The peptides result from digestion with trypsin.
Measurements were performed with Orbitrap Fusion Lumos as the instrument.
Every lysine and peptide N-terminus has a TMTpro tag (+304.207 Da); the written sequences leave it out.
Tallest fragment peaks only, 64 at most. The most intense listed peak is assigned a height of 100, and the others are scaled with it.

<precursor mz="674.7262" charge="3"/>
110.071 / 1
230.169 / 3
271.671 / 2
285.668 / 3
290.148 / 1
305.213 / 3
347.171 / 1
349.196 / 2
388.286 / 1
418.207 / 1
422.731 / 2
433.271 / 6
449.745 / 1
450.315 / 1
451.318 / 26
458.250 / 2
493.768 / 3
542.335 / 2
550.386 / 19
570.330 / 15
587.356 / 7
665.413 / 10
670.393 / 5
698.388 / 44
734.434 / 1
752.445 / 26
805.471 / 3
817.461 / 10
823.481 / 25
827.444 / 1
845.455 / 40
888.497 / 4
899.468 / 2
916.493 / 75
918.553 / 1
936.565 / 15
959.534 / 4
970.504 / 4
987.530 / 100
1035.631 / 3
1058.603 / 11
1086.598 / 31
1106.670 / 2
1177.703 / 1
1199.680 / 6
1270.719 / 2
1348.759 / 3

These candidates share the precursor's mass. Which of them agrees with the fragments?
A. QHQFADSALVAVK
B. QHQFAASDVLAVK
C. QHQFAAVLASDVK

(C)

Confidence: very high
Annotation: immonium H = 110.071, b2(2+) = 285.668, internal FAA = 290.148, whole tag = 305.213, internal QFA = 347.171, internal QFAA = 418.207, b1 = 433.271, b5-H2O(2+) = 449.745, y1 = 451.318, a2 = 542.335, y2 = 550.386, b2 = 570.330, y3 = 665.413, a3 = 670.393, b3 = 698.388, y4-H2O = 734.434, y4 = 752.445, y5-H2O = 805.471, a4 = 817.461, y5 = 823.481, b4-H2O = 827.444, b4 = 845.455, a5 = 888.497, b5-NH3 = 899.468, b5 = 916.493, y6-H2O = 918.553, y6 = 936.565, a6 = 959.534, b6-NH3 = 970.504, b6 = 987.530, y7 = 1035.631, a7 = 1058.603, b7 = 1086.598, y8 = 1106.670, y9 = 1177.703, b8 = 1199.680, b9 = 1270.719